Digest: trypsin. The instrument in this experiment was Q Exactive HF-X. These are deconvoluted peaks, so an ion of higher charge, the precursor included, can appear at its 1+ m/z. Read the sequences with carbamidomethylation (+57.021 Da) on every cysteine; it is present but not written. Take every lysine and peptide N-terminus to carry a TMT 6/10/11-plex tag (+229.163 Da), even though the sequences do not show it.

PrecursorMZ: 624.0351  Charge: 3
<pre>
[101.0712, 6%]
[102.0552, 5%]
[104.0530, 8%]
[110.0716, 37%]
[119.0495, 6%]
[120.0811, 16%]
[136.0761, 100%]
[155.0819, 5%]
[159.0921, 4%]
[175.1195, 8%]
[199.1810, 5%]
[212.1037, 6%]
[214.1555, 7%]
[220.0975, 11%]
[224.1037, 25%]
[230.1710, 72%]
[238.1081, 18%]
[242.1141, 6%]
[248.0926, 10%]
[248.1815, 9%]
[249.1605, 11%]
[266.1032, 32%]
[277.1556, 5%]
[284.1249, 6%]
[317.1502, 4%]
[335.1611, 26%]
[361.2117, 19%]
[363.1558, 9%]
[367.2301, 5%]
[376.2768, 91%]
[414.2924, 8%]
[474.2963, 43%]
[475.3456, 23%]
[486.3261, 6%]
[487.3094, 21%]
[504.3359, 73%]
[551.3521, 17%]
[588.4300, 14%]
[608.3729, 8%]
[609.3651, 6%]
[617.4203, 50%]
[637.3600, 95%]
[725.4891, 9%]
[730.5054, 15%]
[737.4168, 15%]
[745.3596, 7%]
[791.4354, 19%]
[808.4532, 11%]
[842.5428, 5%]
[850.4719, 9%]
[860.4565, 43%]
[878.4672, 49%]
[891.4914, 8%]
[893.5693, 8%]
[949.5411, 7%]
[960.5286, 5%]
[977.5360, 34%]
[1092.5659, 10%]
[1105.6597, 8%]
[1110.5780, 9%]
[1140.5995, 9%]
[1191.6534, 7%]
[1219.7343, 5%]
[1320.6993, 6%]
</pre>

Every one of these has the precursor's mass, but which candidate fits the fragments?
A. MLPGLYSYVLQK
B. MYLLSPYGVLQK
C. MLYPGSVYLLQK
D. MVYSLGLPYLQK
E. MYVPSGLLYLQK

C, namely MLYPGSVYLLQK. b and y ions matched to peaks: 5 for A, 5 for B, 12 for C, 4 for D and 6 for E.

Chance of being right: 99%
Labelled peaks: 136.0761: Imm-Y, 637.3600: b3, 376.2768: y1, 504.3359: y2, 230.1710: whole tag, 617.4203: y3, 878.4672: b6, 474.2963: b2, 860.4565: b6-H2O, 977.5360: b7, 224.1037: int PGS-H2O, 487.3094: y2-NH3, 361.2117: b1, 791.4354: b5, 730.5054: y4, 249.1605: int LY-CO, 850.4719: a6, 1140.5995: b8, 608.3729: y9-H2O++, 893.5693: y5, 104.0530: Imm-M, 949.5411: a7, 101.0712: Imm-Q, 609.3651: a3, 486.3261: y2-H2O, 242.1141: int PGS, 155.0819: int PG, 277.1556: int LY